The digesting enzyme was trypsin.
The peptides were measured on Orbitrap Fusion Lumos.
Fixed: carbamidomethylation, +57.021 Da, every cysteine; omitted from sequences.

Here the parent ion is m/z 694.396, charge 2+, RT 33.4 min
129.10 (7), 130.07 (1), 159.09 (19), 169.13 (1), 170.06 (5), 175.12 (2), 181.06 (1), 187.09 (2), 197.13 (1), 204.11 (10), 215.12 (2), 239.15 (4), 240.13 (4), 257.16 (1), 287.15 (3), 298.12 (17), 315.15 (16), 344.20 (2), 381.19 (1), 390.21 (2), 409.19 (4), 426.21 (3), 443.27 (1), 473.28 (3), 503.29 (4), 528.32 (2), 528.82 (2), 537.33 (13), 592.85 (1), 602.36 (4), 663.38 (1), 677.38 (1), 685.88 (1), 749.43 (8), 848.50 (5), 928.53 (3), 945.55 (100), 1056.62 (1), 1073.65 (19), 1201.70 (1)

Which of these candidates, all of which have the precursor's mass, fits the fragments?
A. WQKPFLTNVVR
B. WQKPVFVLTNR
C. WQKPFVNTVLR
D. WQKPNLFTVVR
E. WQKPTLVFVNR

Option: B; peptide: WQKPVFVLTNR.

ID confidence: confident, 99%
Explained peaks: imm(W) at 159.09; int. PV-CO at 169.13; y1 at 175.12; int. PV at 197.13; int. QK at 257.16; a2 at 287.15; b2-NH3 at 298.12; b2 at 315.15; int. PVF at 344.20; y3 at 390.21; b3-NH3 at 426.21; int. PVFV at 443.27; y8++ at 473.28; y4 at 503.29; y9-H2O++ at 528.32; y9-NH3++ at 528.82; y9++ at 537.33; y10-NH3++ at 592.85; y5 at 602.36; p-NH3++ at 685.88; y6 at 749.43; y7 at 848.50; y8-NH3 at 928.53; y8 at 945.55; y9-NH3 at 1056.62; y9 at 1073.65; y10 at 1201.70